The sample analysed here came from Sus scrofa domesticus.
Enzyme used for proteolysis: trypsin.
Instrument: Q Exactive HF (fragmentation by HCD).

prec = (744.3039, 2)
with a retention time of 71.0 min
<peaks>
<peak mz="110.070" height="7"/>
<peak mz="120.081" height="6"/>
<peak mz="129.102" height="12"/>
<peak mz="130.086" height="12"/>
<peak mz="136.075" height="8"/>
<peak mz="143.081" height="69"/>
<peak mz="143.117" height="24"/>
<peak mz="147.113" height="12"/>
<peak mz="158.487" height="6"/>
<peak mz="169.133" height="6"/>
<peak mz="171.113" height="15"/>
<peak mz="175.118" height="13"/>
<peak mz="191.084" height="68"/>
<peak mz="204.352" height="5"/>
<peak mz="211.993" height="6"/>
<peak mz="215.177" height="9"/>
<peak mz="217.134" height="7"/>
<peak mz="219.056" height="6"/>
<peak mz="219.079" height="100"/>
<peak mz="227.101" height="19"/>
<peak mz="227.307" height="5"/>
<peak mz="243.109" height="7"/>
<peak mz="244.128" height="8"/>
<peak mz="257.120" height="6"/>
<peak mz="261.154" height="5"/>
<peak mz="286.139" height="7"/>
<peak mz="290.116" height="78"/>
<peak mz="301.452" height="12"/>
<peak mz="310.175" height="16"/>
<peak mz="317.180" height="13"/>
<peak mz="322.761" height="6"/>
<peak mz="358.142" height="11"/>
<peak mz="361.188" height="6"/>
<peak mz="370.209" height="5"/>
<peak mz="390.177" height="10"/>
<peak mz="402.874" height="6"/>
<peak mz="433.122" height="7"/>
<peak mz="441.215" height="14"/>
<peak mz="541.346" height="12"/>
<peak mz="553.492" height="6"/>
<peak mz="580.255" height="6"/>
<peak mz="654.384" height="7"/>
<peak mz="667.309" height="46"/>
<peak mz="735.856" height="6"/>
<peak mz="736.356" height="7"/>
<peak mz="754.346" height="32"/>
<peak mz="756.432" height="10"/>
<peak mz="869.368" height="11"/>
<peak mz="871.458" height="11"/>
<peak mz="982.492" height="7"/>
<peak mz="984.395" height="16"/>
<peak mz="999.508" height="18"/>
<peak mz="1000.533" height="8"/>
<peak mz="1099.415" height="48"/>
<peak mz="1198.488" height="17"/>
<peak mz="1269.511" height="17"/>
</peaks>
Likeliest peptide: SMAVDDDSPEMYK
Confidence: near certain
Chemical formula: C61H94N14O25S2
Theoretical neutral mass: 1486.5956 Da
Bonds covered: 10 of 12
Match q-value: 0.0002
Precursor neutral mass: 1486.593 Da
Ion assignments: y1-H2O = 129.102 | y1-NH3 = 130.086 | immonium Y = 136.075 | int(AV-CO) = 143.117 | y1 = 147.113 | int(AV) = 171.113 | a2 = 191.084 | b2 = 219.079 | int(PE) = 227.101 | int(AVD) = 286.139 | b3 = 290.116 | y2 = 310.175 | int(PEM) = 358.142 | int(DDDS) = 433.122 | y3 = 441.215 | y5 = 667.309 | y6 = 754.346 | y7 = 869.368 | y8 = 984.395 | y9 = 1099.415 | y10 = 1198.488